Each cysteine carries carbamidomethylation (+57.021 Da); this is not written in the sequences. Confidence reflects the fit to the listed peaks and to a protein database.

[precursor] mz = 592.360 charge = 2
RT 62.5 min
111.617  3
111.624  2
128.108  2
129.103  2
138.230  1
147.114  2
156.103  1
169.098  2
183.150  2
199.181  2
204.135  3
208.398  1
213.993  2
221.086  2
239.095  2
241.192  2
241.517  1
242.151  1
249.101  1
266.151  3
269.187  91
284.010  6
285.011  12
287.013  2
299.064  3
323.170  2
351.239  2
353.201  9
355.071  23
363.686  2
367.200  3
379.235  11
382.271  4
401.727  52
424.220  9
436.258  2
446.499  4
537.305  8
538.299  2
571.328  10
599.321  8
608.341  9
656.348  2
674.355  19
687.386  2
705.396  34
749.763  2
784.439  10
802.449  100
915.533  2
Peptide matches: {"[Acetyl]-LIIPPALGYGK": 0.99}
Mods: acetylation on the N-terminus | Monoisotopic mass: 1182.7012 Da | Matched intensity: 75% | Cleavages seen: 10 of 10 | From protein: Peptidyl-prolyl cis-trans isomerase FKBP14 (FKBP14, Q9NWM8) | Neutral mass: 1182.705 Da | Order not shown by the fragments: none
Peaks accounted for: a1+ = 128.108, y1-H2O+ = 129.103, y1+ = 147.114, b1+ = 156.103, int. PA = 169.098, y2+ = 204.135, a2+ = 241.192, int. ALG = 242.151, int. PPA = 266.151, b2+ = 269.187, y7++ = 353.201, y3+ = 367.200, int. IPPA = 379.235, b3+ = 382.271, y8++ = 401.727, y4+ = 424.220, int. PPALG = 436.258, y5+ = 537.305, int. PPALGY = 599.321, y6+ = 608.341, y7+ = 705.396, y8+ = 802.449, y9+ = 915.533

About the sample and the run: Sample: Homo sapiens. Cleavage enzyme: trypsin. The technique used to fragment the peptides was HCD.